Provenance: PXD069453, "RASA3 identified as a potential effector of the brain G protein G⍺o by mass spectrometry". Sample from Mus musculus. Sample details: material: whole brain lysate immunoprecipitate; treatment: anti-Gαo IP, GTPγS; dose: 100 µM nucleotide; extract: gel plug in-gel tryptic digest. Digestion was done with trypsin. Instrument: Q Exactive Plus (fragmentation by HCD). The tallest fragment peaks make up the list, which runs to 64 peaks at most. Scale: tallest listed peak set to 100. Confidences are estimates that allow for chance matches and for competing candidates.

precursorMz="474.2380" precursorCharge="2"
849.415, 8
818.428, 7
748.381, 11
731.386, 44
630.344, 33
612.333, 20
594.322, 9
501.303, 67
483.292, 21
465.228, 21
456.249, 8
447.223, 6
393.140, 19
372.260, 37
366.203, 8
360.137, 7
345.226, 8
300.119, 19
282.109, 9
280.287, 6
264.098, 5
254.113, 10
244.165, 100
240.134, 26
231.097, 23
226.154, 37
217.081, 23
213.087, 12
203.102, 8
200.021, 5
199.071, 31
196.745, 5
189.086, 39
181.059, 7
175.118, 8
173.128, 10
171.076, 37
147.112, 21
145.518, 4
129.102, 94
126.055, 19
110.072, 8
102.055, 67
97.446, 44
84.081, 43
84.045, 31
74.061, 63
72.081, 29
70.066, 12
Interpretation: ESTEEKPK [99%]
Mods: none; Theoretical neutral mass: 946.4607 Da; Intensity explained: 75%; Cleavages seen: 7 of 7; Protein match: Brain acid soluble protein 1 (Basp1, Q91XV3); Protein positions: 53-60; Species: Mus musculus; Measured neutral mass: 946.461 Da
Annotation: 147.112 y1 +K | 244.165 y2 +P | 372.260 y3 +K | 501.303 y4 +E | 630.344 y5 +E | 731.386 y6 +T | 366.203 y6++ | 818.428 y7 +S | 217.081 b2 +ES | 129.102 y1-H2O | 226.154 y2-H2O | 483.292 y4-H2O | 612.333 y5-H2O | 199.071 b2-H2O | 300.119 b3-H2O | 102.055 a1 | 189.086 a2 | 465.228 prec-H2O++ | 203.102 internal TE-CO | 213.087 internal TE-H2O | 231.097 internal TE | 360.137 internal TEE | 70.066 immonium P | 74.061 immonium T | 84.045 immonium E-H2O | 84.081 immonium K-NH3